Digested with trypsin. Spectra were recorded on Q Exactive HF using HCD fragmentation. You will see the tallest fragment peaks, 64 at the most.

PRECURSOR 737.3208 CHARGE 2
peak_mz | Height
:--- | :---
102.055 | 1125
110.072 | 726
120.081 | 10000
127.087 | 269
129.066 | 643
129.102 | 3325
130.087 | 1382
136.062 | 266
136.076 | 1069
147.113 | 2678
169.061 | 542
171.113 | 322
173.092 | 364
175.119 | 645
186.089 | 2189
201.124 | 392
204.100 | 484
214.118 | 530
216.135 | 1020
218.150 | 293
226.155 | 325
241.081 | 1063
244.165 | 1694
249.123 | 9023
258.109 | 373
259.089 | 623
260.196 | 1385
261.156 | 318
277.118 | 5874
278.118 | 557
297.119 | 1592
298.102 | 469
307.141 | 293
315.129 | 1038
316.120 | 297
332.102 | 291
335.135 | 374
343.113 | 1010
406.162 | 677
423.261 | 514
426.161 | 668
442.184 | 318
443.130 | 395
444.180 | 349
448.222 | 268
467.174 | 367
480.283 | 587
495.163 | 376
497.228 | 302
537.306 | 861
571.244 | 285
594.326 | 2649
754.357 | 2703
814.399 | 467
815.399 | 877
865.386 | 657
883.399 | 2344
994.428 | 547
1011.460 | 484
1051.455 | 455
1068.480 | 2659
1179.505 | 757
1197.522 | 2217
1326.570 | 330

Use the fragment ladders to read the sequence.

The precursor m/z of 737.3208 at charge 2+ translates to a neutral mass of 1472.627 Da.

Stepping through the y ions from the C-terminus, beginning from water plus a proton (19.018):
y1 147.113: +128.095 = K
y2 260.196: +113.083 = L/I
y3 423.261: +163.065 = Y
y4 480.283: +57.022 = G
y5 537.306: +57.023 = G
y6 594.326: +57.020 = G
y7 754.357: +160.031 = C(+57.02)
y8 883.399: +129.042 = E
y9 1011.460: +128.061 = Q
y10 1068.480: +57.020 = G
y11 1197.522: +129.042 = E
y12 1326.570: +129.048 = E
MH+ exceeds the last y ion by 147.06, corresponding to F

b series, read from the N-terminus, beginning at a proton (1.007):
b2 277.118: +276.111 = maybe E + F; order not shown
b3 406.162: +129.044 = E

Result: FEEGQEC[+57.0215]GGGYLK, 1472.624 Da (calculated). Note that the steps do not separate L from I.

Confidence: 0.99
Annotation:
ion	m/z
immonium F	120.081
a2	249.123
b2	277.118
y1-H2O	129.102
y7	754.357
y1	147.113
y10	1068.480
y6	594.326
y8	883.399
y11	1197.522
int. GQ	186.089
int. EGQ-H2O	297.119
y2	260.196
y1-NH3	130.087
immonium E	102.055
immonium Y	136.076
int. EGQ	315.129
y5	537.306
y11-H2O	1179.505
b3	406.162
y8-H2O	865.386
y4	480.283
y9-NH3	994.428
y3	423.261
y9	1011.460
y10-NH3	1051.455
int. GGGY	335.135
int. QE	258.109
y12	1326.570
y9-H2O++	497.228
int. C[+57.0215]GGG	332.102